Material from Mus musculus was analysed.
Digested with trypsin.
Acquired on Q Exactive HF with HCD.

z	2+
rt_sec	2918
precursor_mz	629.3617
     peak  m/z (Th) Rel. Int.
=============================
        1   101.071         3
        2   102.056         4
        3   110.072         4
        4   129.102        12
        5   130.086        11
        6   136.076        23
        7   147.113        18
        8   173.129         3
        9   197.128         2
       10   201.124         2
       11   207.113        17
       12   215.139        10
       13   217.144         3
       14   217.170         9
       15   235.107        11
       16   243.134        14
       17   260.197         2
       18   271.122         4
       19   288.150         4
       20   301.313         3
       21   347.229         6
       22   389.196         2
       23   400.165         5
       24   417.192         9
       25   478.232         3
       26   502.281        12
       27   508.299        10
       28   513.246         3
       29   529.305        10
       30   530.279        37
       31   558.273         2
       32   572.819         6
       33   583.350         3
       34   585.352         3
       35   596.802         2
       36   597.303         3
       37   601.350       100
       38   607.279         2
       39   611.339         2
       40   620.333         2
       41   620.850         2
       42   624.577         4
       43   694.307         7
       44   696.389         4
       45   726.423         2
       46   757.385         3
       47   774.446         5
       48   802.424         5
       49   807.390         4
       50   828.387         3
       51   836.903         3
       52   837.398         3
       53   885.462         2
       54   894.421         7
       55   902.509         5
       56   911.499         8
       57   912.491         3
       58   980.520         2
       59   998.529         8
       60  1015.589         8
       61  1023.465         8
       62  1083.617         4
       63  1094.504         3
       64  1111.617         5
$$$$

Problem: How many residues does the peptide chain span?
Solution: Peptide length = 11 residues.

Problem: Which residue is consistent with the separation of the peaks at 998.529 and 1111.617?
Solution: The two peaks differ by 113.088; this matches leucine or isoleucine (L/I), residue mass 113.084.

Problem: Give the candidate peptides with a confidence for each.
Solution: LELQGRVDSLK (confident)

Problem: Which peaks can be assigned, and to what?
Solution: y1 at 147.113, y2 at 260.197, y3 at 347.229, y7 at 774.446, y8 at 902.509, y9 at 1015.589, y9^2 at 508.299, y10^2 at 572.819, b2 at 243.134, b8 at 911.499, b9 at 998.529, b10 at 1111.617, y1-18 at 129.102, y1-17 at 130.086, b9-18 at 980.520, a2 at 215.139, a10 at 1083.617, precursor-17^2 at 620.850, imm. Q at 101.071, imm. E at 102.056

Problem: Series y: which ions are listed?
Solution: y1, y2, y3, y7, y8, y9 and y10.

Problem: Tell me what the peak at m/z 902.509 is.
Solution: m/z 902.509 is due to y8, that is, the last 8 residues (QGRVDSLK), charge 1+.

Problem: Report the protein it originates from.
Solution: Early endosome antigen 1 (Eea1, Q8BL66), residues 1173 to 1183.

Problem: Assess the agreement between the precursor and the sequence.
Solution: Against the calculated m/z of 629.3617, the error is 0.0 ppm.